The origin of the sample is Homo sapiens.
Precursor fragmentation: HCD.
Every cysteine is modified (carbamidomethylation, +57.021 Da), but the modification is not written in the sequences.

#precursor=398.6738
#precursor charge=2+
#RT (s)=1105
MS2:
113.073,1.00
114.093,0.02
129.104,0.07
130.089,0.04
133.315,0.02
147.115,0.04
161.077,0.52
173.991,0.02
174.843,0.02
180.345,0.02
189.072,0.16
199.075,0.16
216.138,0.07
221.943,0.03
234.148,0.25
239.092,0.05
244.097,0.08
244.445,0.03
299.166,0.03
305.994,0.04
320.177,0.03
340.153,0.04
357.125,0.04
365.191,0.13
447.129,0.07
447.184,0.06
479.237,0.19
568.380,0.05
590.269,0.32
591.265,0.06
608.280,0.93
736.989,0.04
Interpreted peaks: y1 +K (147.115); y2 +S (234.148); y3 +M (365.191); y4 +N (479.237); y5 +E (608.280); b2 +GM (189.072); y1-H2O (129.104); y1-NH3 (130.089); y2-H2O (216.138); y5-H2O (590.269); a2 (161.077); int EN (244.097)
Proposed sequence: GMENMSK [near certain, 99%]
Mods: none | Molecular formula: C30H53N9O12S2 | Precursor mass error: +9.5 ppm | Bond coverage: 5 of 6 | Observed mass: 795.333 Da | Order not fixed by the main ion series: G1-M2